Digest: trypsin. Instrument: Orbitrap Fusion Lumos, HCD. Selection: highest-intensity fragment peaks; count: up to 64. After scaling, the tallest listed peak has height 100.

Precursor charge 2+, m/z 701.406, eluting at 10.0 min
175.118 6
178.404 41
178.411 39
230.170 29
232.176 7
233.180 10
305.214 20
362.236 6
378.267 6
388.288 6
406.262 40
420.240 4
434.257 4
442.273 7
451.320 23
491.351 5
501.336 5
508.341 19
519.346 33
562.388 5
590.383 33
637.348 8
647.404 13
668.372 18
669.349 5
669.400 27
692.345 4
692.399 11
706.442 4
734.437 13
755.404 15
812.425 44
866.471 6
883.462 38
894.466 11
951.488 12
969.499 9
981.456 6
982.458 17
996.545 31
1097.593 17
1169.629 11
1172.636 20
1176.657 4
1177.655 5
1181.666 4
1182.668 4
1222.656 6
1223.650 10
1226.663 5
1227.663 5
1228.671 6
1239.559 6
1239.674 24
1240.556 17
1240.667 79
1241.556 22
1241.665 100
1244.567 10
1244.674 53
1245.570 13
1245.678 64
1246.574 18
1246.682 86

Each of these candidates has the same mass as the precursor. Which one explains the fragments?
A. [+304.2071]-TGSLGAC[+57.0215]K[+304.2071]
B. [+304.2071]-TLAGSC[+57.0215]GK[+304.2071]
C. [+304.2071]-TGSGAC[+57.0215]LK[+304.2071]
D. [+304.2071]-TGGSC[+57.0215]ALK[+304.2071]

B
Ion matches (b and y): 4 for A, 14 for B, 4 for C and 4 for D.

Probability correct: 0.99
Annotation:
y1 451.320
y2 508.341
y3 668.372
y4 755.404
y5 812.425
y6 883.462
y7 996.545
b1 406.262
b2 519.346
b3 590.383
b4 647.404
b5 734.437
b6 894.466
b7 951.488
b2-H2O 501.336
a1 378.267
a2 491.351
a3 562.388
a5 706.442
a6 866.471
precursor-H2O 2+ 692.399
cleaved tag 305.214